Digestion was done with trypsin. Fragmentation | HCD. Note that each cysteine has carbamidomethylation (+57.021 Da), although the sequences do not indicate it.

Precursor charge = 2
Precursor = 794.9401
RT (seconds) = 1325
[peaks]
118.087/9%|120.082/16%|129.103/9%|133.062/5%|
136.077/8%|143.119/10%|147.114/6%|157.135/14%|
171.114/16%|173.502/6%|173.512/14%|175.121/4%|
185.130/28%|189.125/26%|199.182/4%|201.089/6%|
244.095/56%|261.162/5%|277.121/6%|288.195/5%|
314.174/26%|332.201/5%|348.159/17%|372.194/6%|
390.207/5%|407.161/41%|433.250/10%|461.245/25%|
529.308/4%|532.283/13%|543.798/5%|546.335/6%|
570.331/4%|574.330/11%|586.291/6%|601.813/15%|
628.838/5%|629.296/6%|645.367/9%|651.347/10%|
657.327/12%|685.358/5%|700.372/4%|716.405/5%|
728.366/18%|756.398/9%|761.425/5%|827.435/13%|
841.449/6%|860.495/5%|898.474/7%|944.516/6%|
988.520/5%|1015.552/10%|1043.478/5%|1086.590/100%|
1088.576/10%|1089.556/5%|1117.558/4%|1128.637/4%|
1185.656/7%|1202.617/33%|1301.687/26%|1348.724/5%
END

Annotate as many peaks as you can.
- y1, 118.087
- F immonium, 120.082
- a2, 157.135
- y2-H2O, 171.114
- b2, 185.130
- y2, 189.125
- y3, 288.195
- b3, 314.174
- internal FLA, 332.201
- internal AEF, 348.159
- internal KEN, 372.194
- internal EFL, 390.207
- a4, 433.250
- b4, 461.245
- a5, 546.335
- b5, 574.330
- b11^2, 601.813
- b6, 645.367
- b12^2, 651.347
- b7, 716.405
- y9, 944.516
- y10, 1015.552
- b10, 1088.576
- y11, 1128.637
- b11, 1202.617
- b12, 1301.687

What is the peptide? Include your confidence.
IAEFLAADKENVVAV (very high)